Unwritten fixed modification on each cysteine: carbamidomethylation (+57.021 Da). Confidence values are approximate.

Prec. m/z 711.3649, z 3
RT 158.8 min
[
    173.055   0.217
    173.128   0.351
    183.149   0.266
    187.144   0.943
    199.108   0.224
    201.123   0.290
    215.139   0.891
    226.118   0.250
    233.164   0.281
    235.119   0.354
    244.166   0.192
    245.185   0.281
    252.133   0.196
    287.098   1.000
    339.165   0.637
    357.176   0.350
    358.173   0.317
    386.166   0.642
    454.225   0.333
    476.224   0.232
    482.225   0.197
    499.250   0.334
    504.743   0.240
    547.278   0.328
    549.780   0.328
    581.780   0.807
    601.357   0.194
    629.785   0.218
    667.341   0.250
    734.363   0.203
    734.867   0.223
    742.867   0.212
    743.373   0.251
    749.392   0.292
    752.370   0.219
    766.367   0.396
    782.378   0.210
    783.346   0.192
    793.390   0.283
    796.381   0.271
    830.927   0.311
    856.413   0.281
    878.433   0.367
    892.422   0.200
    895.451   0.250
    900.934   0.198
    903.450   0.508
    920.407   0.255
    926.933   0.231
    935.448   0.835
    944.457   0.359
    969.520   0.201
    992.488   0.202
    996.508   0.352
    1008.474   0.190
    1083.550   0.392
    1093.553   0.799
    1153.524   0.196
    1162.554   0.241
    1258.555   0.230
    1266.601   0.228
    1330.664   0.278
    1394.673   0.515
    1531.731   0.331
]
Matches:
1) DGNVLLHEM(+15.99)QIQHPTASLI 99%
Precursor mass error: -0.1 ppm; Matched intensity: 39%; Bonds covered: 12 of 18; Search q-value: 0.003; Protein match: Chaperonin-containing TCP1, subunit 6A (zeta 1) (cct6a, Q7ZYX4); Protein positions: 59-77; Taxon: Danio rerio; Termini: one end was not made by the enzyme; Stretches of unproven order: D1-G2, L6-H7, M9-Q10, P14-A16
Assignments:
m/z 245.19: y2
m/z 601.36: y6
m/z 173.06: b2
m/z 287.10: b3
m/z 386.17: b4
m/z 499.25: b5
m/z 749.39: b7
m/z 878.43: b8
m/z 1153.52: b10
m/z 1266.60: b11
m/z 1394.67: b12
m/z 1531.73: b13
m/z 766.37: b13^2
m/z 900.93: b16^2
m/z 944.46: b17^2
m/z 752.37: y13-17^2
m/z 482.23: b5-17
m/z 1330.66: b12-64
m/z 856.41: b15-18^2
m/z 892.42: b16-17^2
m/z 935.45: b17-18^2
m/z 992.49: b18-17^2
m/z 358.17: a4
m/z 357.18: int(PTAS)

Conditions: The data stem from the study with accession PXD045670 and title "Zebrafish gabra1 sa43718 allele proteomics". Species of origin: Danio rerio. Sample conditions: material: whole brain homogenate. Protease for the digest: trypsin. MS used: Q Exactive.